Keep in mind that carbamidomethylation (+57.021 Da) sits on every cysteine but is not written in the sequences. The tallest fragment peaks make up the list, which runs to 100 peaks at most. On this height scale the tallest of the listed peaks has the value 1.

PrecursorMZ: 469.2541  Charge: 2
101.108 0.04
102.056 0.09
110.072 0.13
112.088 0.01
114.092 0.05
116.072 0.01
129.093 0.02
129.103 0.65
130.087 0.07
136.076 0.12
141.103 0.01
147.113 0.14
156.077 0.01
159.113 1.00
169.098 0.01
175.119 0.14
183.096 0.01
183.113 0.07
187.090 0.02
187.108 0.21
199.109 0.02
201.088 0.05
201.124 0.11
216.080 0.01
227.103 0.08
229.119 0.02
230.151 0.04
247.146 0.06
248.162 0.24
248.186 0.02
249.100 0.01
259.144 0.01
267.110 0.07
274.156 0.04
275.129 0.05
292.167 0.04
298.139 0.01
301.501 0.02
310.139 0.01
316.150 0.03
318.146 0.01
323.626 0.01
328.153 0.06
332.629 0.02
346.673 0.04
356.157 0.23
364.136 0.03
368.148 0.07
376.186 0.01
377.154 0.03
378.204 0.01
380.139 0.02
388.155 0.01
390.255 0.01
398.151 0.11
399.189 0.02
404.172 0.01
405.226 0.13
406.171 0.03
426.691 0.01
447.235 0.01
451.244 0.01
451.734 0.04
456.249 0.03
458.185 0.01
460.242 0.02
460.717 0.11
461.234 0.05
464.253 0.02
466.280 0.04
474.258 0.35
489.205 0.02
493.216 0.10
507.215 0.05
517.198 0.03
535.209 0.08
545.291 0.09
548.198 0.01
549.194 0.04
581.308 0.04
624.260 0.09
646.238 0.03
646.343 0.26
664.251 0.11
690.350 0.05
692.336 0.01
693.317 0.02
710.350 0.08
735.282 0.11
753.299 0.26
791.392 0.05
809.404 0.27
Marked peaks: 147.113 = y1 +K; 248.162 = y2 +T; 474.258 = y4 +PE; 545.291 = y5 +A; 646.343 = y6 +T; 809.404 = y7 +Y; 292.167 = b2 +KY; 464.253 = b4 +TA; 690.350 = b6 +PE; 791.392 = b7 +T; 129.103 = y1-18; 130.087 = y1-17; 230.151 = y2-18; 456.249 = y4-18; 229.119 = y4-17^2; 274.156 = b2-18; 376.186 = b3-17; 101.108 = a1; 298.139 = internal APE; 310.139 = internal PET-18; 328.153 = internal PET; 399.189 = internal TAPE; 102.056 = imm. E; 136.076 = imm. Y
Proposed sequence: KYTAPETK
Chance of being right: 0.99
Modified residues: none | Precursor error: +2.1 ppm | Explained intensity: 38% | Residues whose order the peaks leave open: P5-E6

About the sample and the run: The sample: organism: Gallus gallus; fraction: high-pH fraction 7. Digestion was done with trypsin. Acquisition details: instrument Q Exactive, fragmentation HCD.